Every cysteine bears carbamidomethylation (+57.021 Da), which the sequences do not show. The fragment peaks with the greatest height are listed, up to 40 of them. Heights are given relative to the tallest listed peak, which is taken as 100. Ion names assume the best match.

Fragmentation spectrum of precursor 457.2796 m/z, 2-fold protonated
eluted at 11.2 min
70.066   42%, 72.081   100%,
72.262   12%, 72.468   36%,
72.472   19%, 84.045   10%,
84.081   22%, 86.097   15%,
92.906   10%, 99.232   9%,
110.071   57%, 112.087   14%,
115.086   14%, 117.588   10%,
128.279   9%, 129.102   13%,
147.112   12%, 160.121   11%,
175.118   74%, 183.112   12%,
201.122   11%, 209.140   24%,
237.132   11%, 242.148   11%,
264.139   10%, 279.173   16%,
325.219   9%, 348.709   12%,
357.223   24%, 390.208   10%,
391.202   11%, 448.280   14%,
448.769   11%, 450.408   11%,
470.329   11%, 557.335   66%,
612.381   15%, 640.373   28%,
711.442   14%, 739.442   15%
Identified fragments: {"72.081": "imm V", "175.118": "y1+", "557.335": "y5+", "70.066": "imm P", "640.373": "b6+", "357.223": "b3+", "279.173": "y5++", "612.381": "a6+", "739.442": "b7+", "112.087": "imm R-NH3", "348.709": "y6-NH3++", "183.112": "b2-H2O+", "448.769": "precursor-NH3++", "201.122": "b2+"}
Putative peptide: VTRPSVVR
Confidence in the match: 90%
Modifications: none
Mass error: -6.4 ppm
Backbone bonds with an ion: 4 of 7
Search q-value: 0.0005
Taxon: Nitrospira moscoviensis
Neutral mass: 912.545 Da
Residues the ladder does not order: V1-T2, P4-V6

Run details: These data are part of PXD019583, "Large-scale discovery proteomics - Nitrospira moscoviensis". This sample is of Nitrospira moscoviensis origin. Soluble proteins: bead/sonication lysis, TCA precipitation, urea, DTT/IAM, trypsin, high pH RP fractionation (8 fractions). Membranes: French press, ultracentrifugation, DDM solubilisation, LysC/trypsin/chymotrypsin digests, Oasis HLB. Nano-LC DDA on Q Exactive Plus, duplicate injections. Experimental condition: run type: fraction series; strain: M-1; genome: NZ_CP011801.1; material: cells; medium: NOB mineral salts medium with nitrite; setting: membrane bioreactor, steady state; extract: soluble protein fraction, high pH reversed-phase fractionated; fraction: high pH fraction 5. Cleavage enzyme: trypsin.